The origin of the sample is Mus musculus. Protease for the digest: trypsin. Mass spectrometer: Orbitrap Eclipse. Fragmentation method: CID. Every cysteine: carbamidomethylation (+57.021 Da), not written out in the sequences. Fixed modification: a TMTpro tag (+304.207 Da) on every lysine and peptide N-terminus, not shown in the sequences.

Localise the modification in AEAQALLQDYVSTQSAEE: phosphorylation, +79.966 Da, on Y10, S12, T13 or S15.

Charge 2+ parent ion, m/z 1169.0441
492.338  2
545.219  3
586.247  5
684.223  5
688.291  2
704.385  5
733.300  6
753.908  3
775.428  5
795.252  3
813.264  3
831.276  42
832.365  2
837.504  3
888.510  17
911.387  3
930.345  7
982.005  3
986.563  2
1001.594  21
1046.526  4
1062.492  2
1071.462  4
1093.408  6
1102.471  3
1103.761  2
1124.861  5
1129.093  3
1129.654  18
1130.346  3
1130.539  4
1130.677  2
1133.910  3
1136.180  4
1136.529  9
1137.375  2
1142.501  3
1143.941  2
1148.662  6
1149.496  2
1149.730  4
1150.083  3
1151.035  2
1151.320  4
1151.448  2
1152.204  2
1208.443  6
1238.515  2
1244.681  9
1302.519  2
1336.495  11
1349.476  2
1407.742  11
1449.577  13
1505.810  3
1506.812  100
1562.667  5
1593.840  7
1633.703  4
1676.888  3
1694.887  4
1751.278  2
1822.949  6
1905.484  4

The modified residue is S15: AEAQALLQDYVSTQS(ph)AEE. Judged by b(13) at 1694.887 and b(14) at 1822.949, the fit is to S15 and not to T13. Ion(s) b(12) at 1593.840, b(13) at 1694.887 and b(14) at 1822.949: match for S15, no match for S12. Localization to S15 is in line with y(7) at 831.276, b(10) at 1407.742 and b(11) at 1506.812; localization to Y10 is not.

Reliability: high
Annotated peaks:
1506.812	b(11)
831.276	y(7)
1001.594	b(7)
1129.654	b(8)
888.510	b(6)
1449.577	y(12)
1407.742	b(10)
1336.495	y(11)
1244.681	b(9)
930.345	y(8)
1593.840	b(12)
1208.443	y(10)
1093.408	y(9)
733.300	y(7)-H3PO4
1822.949	b(14)
704.385	b(4)
775.428	b(5)
1562.667	y(13)
1694.887	b(13)
1633.703	y(14)
545.219	y(5)-H3PO4
813.264	y(7)-H2O
1676.888	b(13)-H2O
1238.515	y(11)-H3PO4
832.365	y(8)-H3PO4